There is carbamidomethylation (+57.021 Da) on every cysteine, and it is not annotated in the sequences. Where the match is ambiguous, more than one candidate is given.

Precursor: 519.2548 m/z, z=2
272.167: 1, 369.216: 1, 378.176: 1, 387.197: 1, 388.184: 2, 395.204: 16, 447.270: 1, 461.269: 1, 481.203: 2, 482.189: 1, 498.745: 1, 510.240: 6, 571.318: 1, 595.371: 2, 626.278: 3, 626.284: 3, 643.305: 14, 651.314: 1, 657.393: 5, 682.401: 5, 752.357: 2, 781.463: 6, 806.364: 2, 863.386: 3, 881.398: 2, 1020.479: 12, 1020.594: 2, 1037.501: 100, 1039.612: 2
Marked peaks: [(395.204, "y3 +YGR"), (752.357, "y6 +ELD"), (881.398, "y7 +E"), (643.305, "b5"), (806.364, "b6 +Y"), (863.386, "b7 +G"), (378.176, "y3-NH3"), (626.278, "b5-NH3"), (387.197, "a3"), (1037.501, "precursor")]
Assignment: REELDYGR
ID confidence: near certain, 99%
Lower-ranked matches: none found
Modified residues: none
Formula: C43H68N14O16
Specificity: one end was not made by the enzyme

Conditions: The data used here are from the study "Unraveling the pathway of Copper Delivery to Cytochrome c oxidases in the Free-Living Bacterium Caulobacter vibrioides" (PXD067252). Taxon: Caulobacter vibrioides NA1000. Recorded for this sample: strain: NA1000; material: whole cells. The peptides result from digestion with trypsin. Acquired on timsTOF Pro.